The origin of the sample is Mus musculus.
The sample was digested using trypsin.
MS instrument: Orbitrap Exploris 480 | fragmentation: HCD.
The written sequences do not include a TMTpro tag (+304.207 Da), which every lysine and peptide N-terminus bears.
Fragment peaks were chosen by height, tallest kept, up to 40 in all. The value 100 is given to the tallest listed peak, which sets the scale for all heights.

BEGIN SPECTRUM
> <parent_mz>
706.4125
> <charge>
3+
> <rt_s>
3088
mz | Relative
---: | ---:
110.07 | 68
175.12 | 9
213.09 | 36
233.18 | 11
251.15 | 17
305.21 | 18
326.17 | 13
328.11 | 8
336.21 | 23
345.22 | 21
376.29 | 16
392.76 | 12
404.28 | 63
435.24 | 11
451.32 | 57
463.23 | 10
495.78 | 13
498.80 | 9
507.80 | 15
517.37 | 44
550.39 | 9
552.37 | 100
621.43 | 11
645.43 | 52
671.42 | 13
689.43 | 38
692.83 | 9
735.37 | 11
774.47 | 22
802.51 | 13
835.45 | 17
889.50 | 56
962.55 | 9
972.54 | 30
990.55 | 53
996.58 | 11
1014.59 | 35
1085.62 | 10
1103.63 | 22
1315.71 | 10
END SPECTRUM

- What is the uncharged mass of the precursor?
  2116.216 Da, which is the difference m/z − 1.00728 multiplied by 3.

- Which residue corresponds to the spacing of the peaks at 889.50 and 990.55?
  Gap of 101.05 observed, consistent with residue mass 101.05 for threonine (T).

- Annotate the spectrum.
    451.32 y1
  552.37 y2
  689.43 y3
  345.22 y3²⁺
  802.51 y4
  1014.59 y6
  507.80 y6²⁺
  404.28 b1
  517.37 b2
  645.43 b3
  774.47 b4
  889.50 b5
  990.55 b6
  1103.63 b7
  1315.71 b9
  671.42 y3-H2O
  336.21 y3-H2O²⁺
  392.76 y4-H2O²⁺
  996.58 y6-H2O
  498.80 y6-H2O²⁺
  972.54 b6-H2O
  1085.62 b7-H2O
  376.29 a1
  962.55 a6
  213.09 internal PD
  251.15 internal LH
  326.17 internal LPD
  463.23 internal PDLH
  110.07 H immonium
  305.21 cleaved tag

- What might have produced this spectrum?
  VLQEDTLPDLHTK, probability 99%

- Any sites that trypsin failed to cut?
  None were missed.

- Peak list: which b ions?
  b1, b2, b3, b4, b5, b6, b7 and b9.

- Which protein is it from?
  Basigin (Bsg, P18572), residues 177 to 189.

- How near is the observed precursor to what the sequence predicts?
  The calculated m/z equals 706.4081; accordingly, the error equals +6.2 ppm.